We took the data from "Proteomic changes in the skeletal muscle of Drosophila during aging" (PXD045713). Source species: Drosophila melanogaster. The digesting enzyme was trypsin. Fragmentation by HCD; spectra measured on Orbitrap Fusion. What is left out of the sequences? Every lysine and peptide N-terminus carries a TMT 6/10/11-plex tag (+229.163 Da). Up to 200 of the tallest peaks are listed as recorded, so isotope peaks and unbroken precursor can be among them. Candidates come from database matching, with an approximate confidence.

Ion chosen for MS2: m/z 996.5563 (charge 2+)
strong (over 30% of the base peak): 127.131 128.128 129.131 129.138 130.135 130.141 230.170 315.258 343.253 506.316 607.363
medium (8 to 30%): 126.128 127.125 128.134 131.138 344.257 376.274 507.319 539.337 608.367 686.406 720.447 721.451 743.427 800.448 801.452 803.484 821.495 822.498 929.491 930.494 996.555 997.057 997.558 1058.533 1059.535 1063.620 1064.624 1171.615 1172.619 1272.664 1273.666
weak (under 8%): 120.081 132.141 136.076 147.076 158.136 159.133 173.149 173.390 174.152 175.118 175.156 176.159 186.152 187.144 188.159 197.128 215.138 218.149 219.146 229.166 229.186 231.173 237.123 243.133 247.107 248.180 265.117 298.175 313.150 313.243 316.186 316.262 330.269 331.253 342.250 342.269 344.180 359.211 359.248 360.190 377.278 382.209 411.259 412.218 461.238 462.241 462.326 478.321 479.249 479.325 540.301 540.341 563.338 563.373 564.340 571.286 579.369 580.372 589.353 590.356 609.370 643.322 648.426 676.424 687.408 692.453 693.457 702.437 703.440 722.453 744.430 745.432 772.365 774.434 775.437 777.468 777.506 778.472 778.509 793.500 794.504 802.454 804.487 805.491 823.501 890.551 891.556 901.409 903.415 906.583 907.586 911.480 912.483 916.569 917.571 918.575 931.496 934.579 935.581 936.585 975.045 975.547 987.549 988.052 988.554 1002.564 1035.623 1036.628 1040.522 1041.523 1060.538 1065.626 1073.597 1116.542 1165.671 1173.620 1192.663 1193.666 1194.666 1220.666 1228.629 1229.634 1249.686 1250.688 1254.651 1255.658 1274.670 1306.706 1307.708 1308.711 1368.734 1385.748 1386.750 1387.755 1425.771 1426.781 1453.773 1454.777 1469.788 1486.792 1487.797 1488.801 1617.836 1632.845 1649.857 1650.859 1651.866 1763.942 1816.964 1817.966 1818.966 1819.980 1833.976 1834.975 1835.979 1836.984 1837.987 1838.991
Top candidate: IYTLTLEEGGFYK
Est. probability: 0.99
Lower-ranked matches: -
Calculated mass: 1991.1021 Da
Error: -2.0 ppm
Share of listed intensity explained: 86%
Backbone bonds with an ion: 12 of 12
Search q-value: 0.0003
From protein: Cytochrome b5-related protein (Cyt-b5-r, P19967)
Location: 104-116
Order taken from the database: none
Ion assignments: [(376.274, "y_1 +K"), (539.337, "y_2 +Y"), (686.406, "y_3 +F"), (743.427, "y_4 +G"), (800.448, "y_5 +G"), (929.491, "y_6 +E"), (1058.533, "y_7 +E"), (1171.615, "y_8 +L"), (1272.664, "y_9 +T"), (1385.748, "y_10 +L"), (1486.792, "y_11 +T"), (1649.857, "y_12 +Y"), (343.253, "b_1 +I"), (506.316, "b_2 +Y"), (607.363, "b_3 +T"), (720.447, "b_4 +L"), (821.495, "b_5 +T"), (934.579, "b_6 +L"), (1063.620, "b_7 +E"), (1192.663, "b_8 +E"), (1249.686, "b_9 +G"), (1306.706, "b_10 +G"), (1453.773, "b_11 +F"), (359.248, "y_1-NH3"), (911.480, "y_6-H2O"), (1040.522, "y_7-H2O"), (1254.651, "y_9-H2O"), (1632.845, "y_12-NH3"), (589.353, "b_3-H2O"), (702.437, "b_4-H2O"), (803.484, "b_5-H2O"), (916.569, "b_6-H2O"), (315.258, "a_1"), (478.321, "a_2"), (579.369, "a_3"), (692.453, "a_4"), (793.500, "a_5"), (906.583, "a_6"), (1035.623, "a_7"), (1425.771, "a_11"), (987.549, "precursor-H2O²⁺"), (996.555, "precursor²⁺"), (187.144, "internal TL-CO"), (197.128, "internal TL-H2O"), (215.138, "internal TL"), (237.123, "internal YT-CO"), (243.133, "internal LE"), (247.107, "internal YT-H2O"), (265.117, "internal YT"), (298.175, "internal TLT-H2O"), (316.186, "internal TLT"), (344.180, "internal TLE"), (479.249, "internal YTLT"), (120.081, "F immonium"), (136.076, "Y immonium"), (230.170, "intact tag"), (126.128, "reporter ion"), (127.125, "reporter ion"), (127.131, "reporter ion"), (128.128, "reporter ion"), (128.134, "reporter ion"), (129.131, "reporter ion"), (129.138, "reporter ion"), (130.135, "reporter ion"), (130.141, "reporter ion"), (131.138, "reporter ion"), (132.141, "reporter ion iso1"), (231.173, "intact tag iso1"), (316.262, "a_1 iso1"), (344.257, "b_1 iso1"), (377.278, "y_1 iso1"), (479.325, "a_2 iso1"), (507.319, "b_2 iso1"), (540.341, "y_2 iso1"), (580.372, "a_3 iso1"), (590.356, "b_3-H2O iso1"), (608.367, "b_3 iso1"), (609.370, "b_3 iso2"), (687.408, "y_3 iso1"), (693.457, "a_4 iso1"), (703.440, "b_4-H2O iso1"), (721.451, "b_4 iso1"), (722.453, "b_4 iso2"), (744.430, "y_4 iso1"), (745.432, "y_4 iso2"), (794.504, "a_5 iso1"), (801.452, "y_5 iso1"), (802.454, "y_5 iso2"), (804.487, "b_5-H2O iso1"), (805.491, "b_5-H2O iso2"), (822.498, "b_5 iso1"), (823.501, "b_5 iso2"), (907.586, "a_6 iso1"), (912.483, "y_6-H2O iso1"), (917.571, "b_6-H2O iso1"), (918.575, "b_6-H2O iso2"), (930.494, "y_6 iso1"), (931.496, "y_6 iso2"), (935.581, "b_6 iso1"), (936.585, "b_6 iso2"), (1036.628, "a_7 iso1"), (1041.523, "y_7-H2O iso1"), (1059.535, "y_7 iso1"), (1060.538, "y_7 iso2"), (1064.624, "b_7 iso1"), (1065.626, "b_7 iso2"), (1172.619, "y_8 iso1"), (1173.620, "y_8 iso2"), (1193.666, "b_8 iso1"), (1194.666, "b_8 iso2"), (1250.688, "b_9 iso1"), (1255.658, "y_9-H2O iso1"), (1273.666, "y_9 iso1"), (1274.670, "y_9 iso2"), (1307.708, "b_10 iso1"), (1308.711, "b_10 iso2"), (1386.750, "y_10 iso1"), (1387.755, "y_10 iso2"), (1454.777, "b_11 iso1"), (1487.797, "y_11 iso1"), (1488.801, "y_11 iso2")]